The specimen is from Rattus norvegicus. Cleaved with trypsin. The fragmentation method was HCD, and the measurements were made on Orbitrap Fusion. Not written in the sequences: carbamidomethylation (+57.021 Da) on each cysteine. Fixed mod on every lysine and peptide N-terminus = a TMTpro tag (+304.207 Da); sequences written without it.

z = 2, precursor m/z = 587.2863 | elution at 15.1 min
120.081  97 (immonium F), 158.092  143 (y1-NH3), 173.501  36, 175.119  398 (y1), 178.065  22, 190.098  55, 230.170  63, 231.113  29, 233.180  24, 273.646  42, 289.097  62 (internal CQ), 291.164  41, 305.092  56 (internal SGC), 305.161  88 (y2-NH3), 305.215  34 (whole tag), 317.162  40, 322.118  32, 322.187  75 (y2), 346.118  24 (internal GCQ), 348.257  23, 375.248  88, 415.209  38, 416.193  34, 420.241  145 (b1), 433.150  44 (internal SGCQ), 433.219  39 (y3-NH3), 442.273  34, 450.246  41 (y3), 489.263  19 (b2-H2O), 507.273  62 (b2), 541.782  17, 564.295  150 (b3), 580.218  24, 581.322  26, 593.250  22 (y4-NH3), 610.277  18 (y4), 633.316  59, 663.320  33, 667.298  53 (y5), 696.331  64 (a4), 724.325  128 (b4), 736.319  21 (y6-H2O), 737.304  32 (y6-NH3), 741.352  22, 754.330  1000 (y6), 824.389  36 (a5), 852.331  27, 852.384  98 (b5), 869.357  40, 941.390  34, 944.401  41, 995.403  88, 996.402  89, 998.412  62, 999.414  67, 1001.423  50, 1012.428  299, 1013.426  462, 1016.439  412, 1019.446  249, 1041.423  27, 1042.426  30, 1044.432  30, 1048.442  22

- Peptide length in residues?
  Length: 7 residues.

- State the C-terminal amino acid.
  R, arginine.

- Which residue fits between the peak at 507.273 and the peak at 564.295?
  gap=57.022; residue=glycine (G); residue mass=57.021

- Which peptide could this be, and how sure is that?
  DSGCQFR
Confidence: 99%
Close rivals: nothing close